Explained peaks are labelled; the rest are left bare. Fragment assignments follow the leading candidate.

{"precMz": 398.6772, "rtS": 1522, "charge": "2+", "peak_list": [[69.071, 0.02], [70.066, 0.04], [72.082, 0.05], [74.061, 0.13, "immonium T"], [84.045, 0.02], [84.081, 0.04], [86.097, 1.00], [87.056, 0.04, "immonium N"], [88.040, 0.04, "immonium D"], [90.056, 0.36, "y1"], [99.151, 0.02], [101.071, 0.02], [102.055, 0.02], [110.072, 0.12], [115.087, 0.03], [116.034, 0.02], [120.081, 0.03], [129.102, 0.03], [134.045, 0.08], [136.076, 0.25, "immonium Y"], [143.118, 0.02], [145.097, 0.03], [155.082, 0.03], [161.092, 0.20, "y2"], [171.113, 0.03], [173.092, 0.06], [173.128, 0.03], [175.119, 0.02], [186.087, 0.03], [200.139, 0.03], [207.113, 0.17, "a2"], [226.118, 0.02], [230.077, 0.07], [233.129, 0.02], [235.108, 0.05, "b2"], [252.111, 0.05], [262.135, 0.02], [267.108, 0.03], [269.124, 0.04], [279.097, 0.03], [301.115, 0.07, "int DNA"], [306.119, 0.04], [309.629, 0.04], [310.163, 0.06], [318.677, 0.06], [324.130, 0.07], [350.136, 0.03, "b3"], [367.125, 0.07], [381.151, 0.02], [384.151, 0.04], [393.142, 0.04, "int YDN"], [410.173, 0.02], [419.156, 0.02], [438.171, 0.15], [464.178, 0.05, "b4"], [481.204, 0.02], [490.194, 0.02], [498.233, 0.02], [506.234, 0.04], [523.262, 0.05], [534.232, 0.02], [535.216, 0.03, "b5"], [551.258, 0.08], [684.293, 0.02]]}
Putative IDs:
1. AYDNATAA (98%)
Modifications: none; Elemental formula: C33H49N9O14; Calculated monoisotopic mass: 795.3399 Da; Mass error: -0.1 ppm; Backbone bonds with an ion: 6 of 7; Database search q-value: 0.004; Measured neutral mass: 795.340 Da; Residues the ladder does not order: A1-Y2

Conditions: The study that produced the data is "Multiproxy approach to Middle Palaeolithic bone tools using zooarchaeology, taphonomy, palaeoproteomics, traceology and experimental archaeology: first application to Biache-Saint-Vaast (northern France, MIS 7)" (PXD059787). For digestion, trypsin was used. The fragmentation method was HCD.